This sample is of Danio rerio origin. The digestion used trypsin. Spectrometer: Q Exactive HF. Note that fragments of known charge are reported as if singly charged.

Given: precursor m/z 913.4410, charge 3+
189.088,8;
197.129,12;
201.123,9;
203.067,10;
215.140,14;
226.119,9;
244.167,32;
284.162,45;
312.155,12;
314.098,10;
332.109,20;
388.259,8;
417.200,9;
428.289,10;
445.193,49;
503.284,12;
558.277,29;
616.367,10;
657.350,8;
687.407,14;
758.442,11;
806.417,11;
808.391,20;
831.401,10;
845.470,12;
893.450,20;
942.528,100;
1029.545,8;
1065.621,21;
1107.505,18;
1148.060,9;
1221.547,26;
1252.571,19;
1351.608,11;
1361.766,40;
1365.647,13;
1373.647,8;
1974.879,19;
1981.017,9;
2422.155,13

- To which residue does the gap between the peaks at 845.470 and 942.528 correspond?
  Here the gap is 97.058, a match for proline (P) with its residue mass of 97.053.

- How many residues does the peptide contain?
  The peptide has 26 residues.

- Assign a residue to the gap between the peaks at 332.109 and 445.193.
  Taking the difference yields 113.084, in agreement with leucine or isoleucine (L/I), residue mass 113.084.

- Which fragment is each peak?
  388.259 y3
503.284 y4
616.367 y5
687.407 y6
758.442 y7
845.470 y8
942.528 y9
1373.647 y14
332.109 b3
445.193 b4
558.277 b5
657.350 b6
1252.571 b11
1365.647 b12
314.098 b3-H2O
189.088 a2
417.200 a4
203.067 int. SD

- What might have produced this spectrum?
  [+42.0106]-SSDLLVDLHDDLGGDDSPSAALDQLK, 0.99

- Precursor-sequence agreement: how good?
  The m/z calculates to 913.4383, so the error is +3.0 ppm.

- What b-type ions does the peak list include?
  b3, b4, b5, b6, b11 and b12.

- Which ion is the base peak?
  Identity of m/z 942.528: y9 - the last 9 residues (PSAALDQLK), charge 1+.

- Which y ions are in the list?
  y3, y4, y5, y6, y7, y8, y9 and y14.